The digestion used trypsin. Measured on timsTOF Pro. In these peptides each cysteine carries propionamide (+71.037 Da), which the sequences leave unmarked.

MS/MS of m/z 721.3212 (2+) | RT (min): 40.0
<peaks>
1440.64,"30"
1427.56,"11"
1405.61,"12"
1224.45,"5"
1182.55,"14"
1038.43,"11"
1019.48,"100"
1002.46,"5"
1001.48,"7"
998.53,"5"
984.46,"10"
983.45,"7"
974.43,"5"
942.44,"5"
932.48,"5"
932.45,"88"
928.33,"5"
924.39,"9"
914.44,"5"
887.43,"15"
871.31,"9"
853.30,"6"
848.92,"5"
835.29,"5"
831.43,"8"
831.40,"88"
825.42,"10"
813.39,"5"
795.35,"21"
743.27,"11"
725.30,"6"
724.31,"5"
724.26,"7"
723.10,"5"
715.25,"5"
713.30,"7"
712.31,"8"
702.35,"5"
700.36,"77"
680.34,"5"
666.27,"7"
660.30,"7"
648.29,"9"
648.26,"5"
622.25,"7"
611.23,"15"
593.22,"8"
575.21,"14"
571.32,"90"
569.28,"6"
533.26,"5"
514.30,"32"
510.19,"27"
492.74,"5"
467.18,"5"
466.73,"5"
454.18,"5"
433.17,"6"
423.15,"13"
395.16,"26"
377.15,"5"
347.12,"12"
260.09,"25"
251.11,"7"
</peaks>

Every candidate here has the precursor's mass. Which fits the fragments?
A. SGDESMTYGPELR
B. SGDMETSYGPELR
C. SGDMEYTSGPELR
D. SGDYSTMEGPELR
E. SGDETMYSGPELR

Option: D; peptide: SGDYSTMEGPELR. Matches (b and y ions) = 6 for A, 6 for B, 6 for C, 14 for D and 6 for E.

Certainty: 99%
Explained peaks:
- y9+, 1019.48
- y5+, 571.32
- y7+, 831.40
- y8+, 932.45
- y6+, 700.36
- y4+, 514.30
- b5+, 510.19
- a4+, 395.16
- b3+, 260.09
- b6+, 611.23
- y10+, 1182.55
- b4+, 423.15
- b8+, 871.31
- precursor-H2O++, 712.31
- b6-H2O+, 593.22
- b7-H2O+, 724.26
- y9-H2O+, 1001.48
- b8-H2O+, 853.30
- y8-H2O+, 914.44
- y7-H2O+, 813.39
- y8++, 466.73
- b9+, 928.33
- y9-NH3+, 1002.46